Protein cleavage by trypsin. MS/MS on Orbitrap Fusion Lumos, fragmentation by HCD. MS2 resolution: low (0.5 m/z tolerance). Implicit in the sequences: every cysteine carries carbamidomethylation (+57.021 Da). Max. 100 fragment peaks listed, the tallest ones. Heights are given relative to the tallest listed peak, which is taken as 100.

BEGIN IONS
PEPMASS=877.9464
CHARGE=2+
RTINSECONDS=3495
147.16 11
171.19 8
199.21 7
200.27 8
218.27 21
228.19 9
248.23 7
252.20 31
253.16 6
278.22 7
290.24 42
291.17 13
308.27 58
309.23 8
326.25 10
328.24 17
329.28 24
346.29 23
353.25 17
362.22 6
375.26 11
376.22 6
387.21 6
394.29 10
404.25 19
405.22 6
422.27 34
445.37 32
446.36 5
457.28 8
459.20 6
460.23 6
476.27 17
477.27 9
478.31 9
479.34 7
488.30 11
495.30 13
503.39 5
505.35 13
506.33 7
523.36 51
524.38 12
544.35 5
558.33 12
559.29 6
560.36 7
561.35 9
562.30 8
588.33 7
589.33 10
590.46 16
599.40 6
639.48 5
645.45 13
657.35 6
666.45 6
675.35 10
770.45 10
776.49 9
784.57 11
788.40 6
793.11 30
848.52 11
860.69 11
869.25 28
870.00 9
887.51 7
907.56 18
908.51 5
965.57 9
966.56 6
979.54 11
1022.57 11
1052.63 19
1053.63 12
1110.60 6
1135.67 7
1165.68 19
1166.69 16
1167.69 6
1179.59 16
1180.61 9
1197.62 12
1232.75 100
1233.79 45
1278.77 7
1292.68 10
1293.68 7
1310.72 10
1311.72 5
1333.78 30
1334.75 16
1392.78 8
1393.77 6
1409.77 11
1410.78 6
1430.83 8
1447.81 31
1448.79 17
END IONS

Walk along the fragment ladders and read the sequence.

A precursor at m/z 877.9464 with charge 2+ means a neutral mass of 1753.878 Da.

y series from the C-terminal end, starting value H2O + H+ (19.018):
y1 147.16: +128.14 = K/Q
y2 218.27: +71.11 = A
y3 346.29: +128.02 = K/Q
y4 445.37: +99.08 = V
y5 558.33: +112.96 = L/I
y6 645.45: +87.12 = S
y7 776.49: +131.04 = M
y8 907.56: +131.07 = M
y9 1022.57: +115.01 = D
y10 1135.67: +113.10 = L/I
y11 1232.75: +97.08 = P
y12 1333.78: +101.03 = T
y13 1447.81: +114.03 = N
Whole peptide (MH+) minus the last y ion: 307.08 = a gap that fits C(+57.02) + F, or C(+57.02) + M(+15.99) (order open)

b series | from N-terminus | start H+ (1.007):
b2 171.19: +170.18 = a gap that fits A + V, or G + L/I (order open)
b3 308.27: +137.08 = H
b4 422.27: +114.00 = N
b5 523.36: +101.09 = T
b? 848.52: +325.16 = an open gap
b? 979.54: +131.02 = M
b? 1110.60: +131.06 = M
b? 1197.62: +87.02 = S
b? 1310.72: +113.10 = L/I
b? 1409.77: +99.05 = V
MH+ - H2O - last b ion: 327.10 = an open gap

Combined: [170.18 Da]HNTPLDMMSLV(K/Q)A(K/Q). These steps give only the mass of each gap. I and L are not distinguished.

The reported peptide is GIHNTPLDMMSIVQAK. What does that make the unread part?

The gap of 170.18 is GI, calculated 170.106.
The peptide's calculated mass is 1753.886 Da.

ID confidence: confident, 99%
Identified fragments: y1+ (147.16) | b2+ (171.19) | y2-H2O+ (200.27) | y2+ (218.27) | b3-H2O+ (290.24) | b3+ (308.27) | y3-H2O+ (328.24) | y3-NH3+ (329.28) | y3+ (346.29) | a4+ (394.29) | b4-H2O+ (404.25) | b4+ (422.27) | y4+ (445.37) | y4+ isotope (446.36) | a5+ (495.30) | b5-H2O+ (505.35) | b5+ (523.36) | b5+ isotope (524.38) | y5+ (558.33) | b11++ (599.40) | y6+ (645.45) | y7+ (776.49) | y14++ (793.11) | b8+ (848.52) | prec-H2O++ (869.25) | y8+ (907.56) | y8+ isotope (908.51) | b9+ (979.54) | y9+ (1022.57) | b10+ (1110.60) | y10+ (1135.67) | b11-H2O+ (1179.59) | b11+ (1197.62) | y11+ (1232.75) | y11+ isotope (1233.79) | b12-H2O+ (1292.68) | b12+ (1310.72) | b12+ isotope (1311.72) | y12+ (1333.78) | y12+ isotope (1334.75) | b13-NH3+ (1392.78) | b13-NH3+ isotope (1393.77) | b13+ (1409.77) | b13+ isotope (1410.78) | y13-NH3+ (1430.83) | y13+ (1447.81) | y13+ isotope (1448.79)